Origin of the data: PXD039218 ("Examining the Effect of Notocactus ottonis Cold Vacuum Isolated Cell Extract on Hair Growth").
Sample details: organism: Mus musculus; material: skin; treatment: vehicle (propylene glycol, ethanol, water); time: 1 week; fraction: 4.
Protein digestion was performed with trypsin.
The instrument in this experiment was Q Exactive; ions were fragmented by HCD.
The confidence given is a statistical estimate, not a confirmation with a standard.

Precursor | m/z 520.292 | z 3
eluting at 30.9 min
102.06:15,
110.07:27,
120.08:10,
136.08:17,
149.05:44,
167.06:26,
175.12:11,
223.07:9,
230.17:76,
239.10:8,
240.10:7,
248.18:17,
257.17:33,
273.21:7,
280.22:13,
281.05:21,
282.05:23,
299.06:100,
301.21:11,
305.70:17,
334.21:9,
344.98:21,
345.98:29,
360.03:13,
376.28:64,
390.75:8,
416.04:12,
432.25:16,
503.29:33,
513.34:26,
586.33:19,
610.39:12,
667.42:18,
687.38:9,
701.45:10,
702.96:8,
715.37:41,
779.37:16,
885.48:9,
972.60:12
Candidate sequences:
1. (+229.16)-AMAM(+15.99)ELGPHK(+229.16)	99%
Mods: a TMT 6/10/11-plex tag on the N-terminus, oxidation on M4 and a TMT 6/10/11-plex tag on K10
Formula: C62[13C]8H117N15[15N]2O18S2
Monoisotopic mass: 1557.8413 Da
Intensity explained: 52%
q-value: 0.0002
Protein: Carbonyl reductase [NADPH] 2 (Cbr2, P08074)
Location: 162-171
Measured neutral mass: 1557.854 Da
Order not shown by the fragments: M4-E5
Annotated peaks: {"E immonium": 102.06, "H immonium": 110.07, "intact tag": 230.17, "y(2)^2": 257.17, "a(1)": 273.21, "b(1)": 301.21, "y(3)^2": 305.70, "y(4)^2": 334.21, "y(1)": 376.28, "y(5)^2": 390.75, "b(2)": 432.25, "b(3)": 503.29, "y(2)": 513.34, "b(4)-64": 586.33, "y(3)": 610.39, "y(4)": 667.42, "b(5)-64": 715.37, "b(5)": 779.37, "b(7)-64": 885.48}